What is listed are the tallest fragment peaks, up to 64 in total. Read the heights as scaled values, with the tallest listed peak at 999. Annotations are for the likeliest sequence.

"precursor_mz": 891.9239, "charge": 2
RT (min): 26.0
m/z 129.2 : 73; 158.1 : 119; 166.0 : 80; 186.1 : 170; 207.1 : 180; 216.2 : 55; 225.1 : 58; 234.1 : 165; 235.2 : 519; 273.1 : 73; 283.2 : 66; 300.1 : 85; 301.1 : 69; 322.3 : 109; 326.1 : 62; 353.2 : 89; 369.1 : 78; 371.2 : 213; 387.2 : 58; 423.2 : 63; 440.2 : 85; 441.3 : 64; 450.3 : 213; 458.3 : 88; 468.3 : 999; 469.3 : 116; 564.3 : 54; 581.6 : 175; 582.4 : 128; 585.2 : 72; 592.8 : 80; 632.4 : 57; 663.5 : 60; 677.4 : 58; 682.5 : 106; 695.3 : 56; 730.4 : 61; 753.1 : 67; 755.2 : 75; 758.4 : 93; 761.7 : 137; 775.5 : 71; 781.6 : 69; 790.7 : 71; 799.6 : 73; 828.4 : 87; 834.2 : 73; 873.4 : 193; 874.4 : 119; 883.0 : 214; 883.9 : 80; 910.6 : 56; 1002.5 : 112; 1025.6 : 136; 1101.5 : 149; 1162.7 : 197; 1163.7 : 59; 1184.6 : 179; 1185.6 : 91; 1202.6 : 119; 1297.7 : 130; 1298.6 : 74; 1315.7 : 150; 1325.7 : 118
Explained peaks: {"234.1": "y(2) +SK", "371.2": "y(3) +H", "468.3": "y(4) +P", "581.6": "y(5) +L", "682.5": "y(6) +T", "781.6": "y(7) +V", "910.6": "y(8) +E", "1025.6": "y(9) +D", "1162.7": "y(10) +H", "1325.7": "y(11) +Y", "663.5": "y(11) 2+", "799.6": "y(14) 2+ +NSA", "186.1": "b(2) +NA", "300.1": "b(3) +N", "387.2": "b(4) +S", "458.3": "b(5) +A", "758.4": "b(7) +YH", "873.4": "b(8) +D", "1002.5": "b(9) +E", "1101.5": "b(10) +V", "1202.6": "b(11) +T", "1315.7": "b(12) +L", "775.5": "b(14) 2+ +PH", "129.2": "y(1)-H2O", "216.2": "y(2)-H2O", "353.2": "y(3)-H2O", "450.3": "y(4)-H2O", "564.3": "y(5)-NH3", "283.2": "b(3)-NH3", "369.1": "b(4)-H2O", "440.2": "b(5)-H2O", "1184.6": "b(11)-H2O", "1297.7": "b(12)-H2O", "158.1": "a(2)", "730.4": "a(7)", "883.0": "prec-H2O 2+", "469.3": "y(4) 13C", "874.4": "b(8) 13C", "1163.7": "y(10) 13C"}
Best candidate: NANSAYHDEVTLPHSK [very strong]
Modifications: none; Precursor error: -0.0 ppm; Share of listed intensity explained: 68%; Backbone bonds with an ion: 13 of 15; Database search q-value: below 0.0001; From protein: Small ribosomal subunit protein uS8 (rpsH, A0QSG3); Location: 16-31; Protein's organism: Mycolicibacterium smegmatis; Measured neutral mass: 1781.833 Da

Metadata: The sample comes from Mycolicibacterium smegmatis. Sample details: material: whole cells; medium: Middlebrook 7H9; time: mid-exponential phase (OD600 0.8); genotype: wild type. Digestion was done with trypsin. Instrument | Orbitrap Fusion. Fragment masses are of low resolution, good to about 0.5 m/z.